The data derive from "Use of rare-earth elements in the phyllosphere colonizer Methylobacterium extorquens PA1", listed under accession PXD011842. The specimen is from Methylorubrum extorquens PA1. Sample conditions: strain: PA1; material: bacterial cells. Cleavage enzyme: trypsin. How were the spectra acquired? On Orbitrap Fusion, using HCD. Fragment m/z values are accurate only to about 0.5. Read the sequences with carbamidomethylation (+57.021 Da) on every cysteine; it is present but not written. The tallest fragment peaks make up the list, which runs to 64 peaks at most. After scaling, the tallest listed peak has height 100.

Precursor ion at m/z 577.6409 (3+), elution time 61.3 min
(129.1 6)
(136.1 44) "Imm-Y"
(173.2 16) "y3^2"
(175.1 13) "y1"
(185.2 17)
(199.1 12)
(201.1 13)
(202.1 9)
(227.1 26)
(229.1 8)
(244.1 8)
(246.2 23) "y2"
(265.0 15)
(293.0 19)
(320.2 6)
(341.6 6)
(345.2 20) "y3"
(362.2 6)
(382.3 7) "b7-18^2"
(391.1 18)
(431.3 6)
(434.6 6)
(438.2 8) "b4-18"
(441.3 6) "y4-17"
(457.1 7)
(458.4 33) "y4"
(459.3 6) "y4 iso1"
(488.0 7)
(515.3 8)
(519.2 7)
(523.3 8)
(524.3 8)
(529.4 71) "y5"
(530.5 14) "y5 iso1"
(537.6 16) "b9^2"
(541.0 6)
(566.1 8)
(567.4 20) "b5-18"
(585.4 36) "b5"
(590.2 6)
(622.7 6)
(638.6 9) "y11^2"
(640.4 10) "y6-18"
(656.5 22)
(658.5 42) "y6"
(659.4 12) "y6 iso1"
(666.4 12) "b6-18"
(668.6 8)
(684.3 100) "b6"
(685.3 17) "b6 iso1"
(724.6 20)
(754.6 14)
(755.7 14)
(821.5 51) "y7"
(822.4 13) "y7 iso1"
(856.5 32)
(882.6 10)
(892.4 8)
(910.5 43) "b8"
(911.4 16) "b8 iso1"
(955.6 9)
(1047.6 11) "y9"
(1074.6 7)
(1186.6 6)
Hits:
* EGRLEVPEYEALVAR: 99%
Mods: none
Cleavages seen: 10 of 14
Measured neutral mass: 1729.901 Da